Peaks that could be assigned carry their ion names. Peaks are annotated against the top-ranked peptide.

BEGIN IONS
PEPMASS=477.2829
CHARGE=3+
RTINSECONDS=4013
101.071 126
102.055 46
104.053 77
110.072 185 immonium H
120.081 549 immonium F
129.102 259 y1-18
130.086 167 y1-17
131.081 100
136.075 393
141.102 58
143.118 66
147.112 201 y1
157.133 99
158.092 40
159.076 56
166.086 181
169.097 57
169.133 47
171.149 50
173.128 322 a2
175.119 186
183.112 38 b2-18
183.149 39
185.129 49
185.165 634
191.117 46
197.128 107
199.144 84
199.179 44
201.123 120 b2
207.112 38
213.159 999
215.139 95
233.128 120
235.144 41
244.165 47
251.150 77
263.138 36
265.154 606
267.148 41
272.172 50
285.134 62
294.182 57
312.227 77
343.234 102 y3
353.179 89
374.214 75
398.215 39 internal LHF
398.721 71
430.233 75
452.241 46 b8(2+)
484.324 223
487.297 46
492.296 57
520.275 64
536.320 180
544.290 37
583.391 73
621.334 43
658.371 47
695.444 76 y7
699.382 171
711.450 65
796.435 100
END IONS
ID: TVLHFHPALAPVK (90%)
Modified residues: none; Calculated monoisotopic mass: 1428.8242 Da; Precursor error: +1.9 ppm; Matched intensity: 25%; Bond coverage: 5 of 12; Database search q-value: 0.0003

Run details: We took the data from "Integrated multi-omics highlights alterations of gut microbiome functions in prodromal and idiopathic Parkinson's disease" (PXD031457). The sample: organism: human gut metagenome; material: feces. Digested with trypsin. Instrument: Q Exactive HF.